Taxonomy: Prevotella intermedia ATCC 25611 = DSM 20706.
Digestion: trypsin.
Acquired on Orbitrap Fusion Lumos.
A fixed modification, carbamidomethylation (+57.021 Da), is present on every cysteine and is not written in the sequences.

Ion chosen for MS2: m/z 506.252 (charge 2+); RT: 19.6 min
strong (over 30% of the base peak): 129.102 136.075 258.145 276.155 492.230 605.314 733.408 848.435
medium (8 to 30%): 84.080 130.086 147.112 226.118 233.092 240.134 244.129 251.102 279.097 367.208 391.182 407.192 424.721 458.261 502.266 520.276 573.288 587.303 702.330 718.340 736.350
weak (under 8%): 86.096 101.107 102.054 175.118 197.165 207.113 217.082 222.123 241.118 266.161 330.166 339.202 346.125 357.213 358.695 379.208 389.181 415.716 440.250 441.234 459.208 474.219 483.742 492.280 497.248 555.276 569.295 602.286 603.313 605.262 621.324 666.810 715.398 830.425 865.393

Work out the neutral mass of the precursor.
Take the m/z, subtract 1.00728, multiply what remains by 2, and you get 1010.489 Da.

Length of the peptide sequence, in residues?
Residues: 8.

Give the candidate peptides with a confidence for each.
#1 YDKLTDEK (99%)

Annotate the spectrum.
[(84.08, "imm K-NH3"), (86.10, "imm L/I"), (101.11, "imm K"), (102.05, "imm E"), (129.10, "y1-H2O"), (130.09, "y1-NH3"), (136.08, "imm Y"), (147.11, "y1"), (217.08, "internal-TD"), (244.13, "internal-DK"), (251.10, "a2"), (258.15, "y2-H2O"), (276.16, "y2"), (279.10, "b2"), (330.17, "internal-LTD"), (346.13, "internal-TDE"), (357.21, "internal-DKL"), (358.70, "y6-NH3^2"), (367.21, "y6^2"), (389.18, "b3-H2O"), (391.18, "y3"), (407.19, "b3"), (415.72, "y7-H2O^2"), (424.72, "y7^2"), (458.26, "internal-DKLT"), (459.21, "internal-LTDE"), (474.22, "y4-H2O"), (492.23, "y4"), (492.28, "a4"), (497.25, "precursor-H2O^2"), (502.27, "b4-H2O"), (520.28, "b4"), (587.30, "y5-H2O"), (603.31, "b5-H2O"), (605.31, "y5"), (621.32, "b5"), (715.40, "y6-H2O"), (718.34, "b6-H2O"), (733.41, "y6"), (736.35, "b6"), (830.43, "y7-H2O"), (848.44, "y7"), (865.39, "b7")]

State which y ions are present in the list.
y1, y2, y3, y4, y5, y6 and y7.

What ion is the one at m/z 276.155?
The signal at m/z 276.155 corresponds to y2, namely the last 2 residues (EK), charge 1+.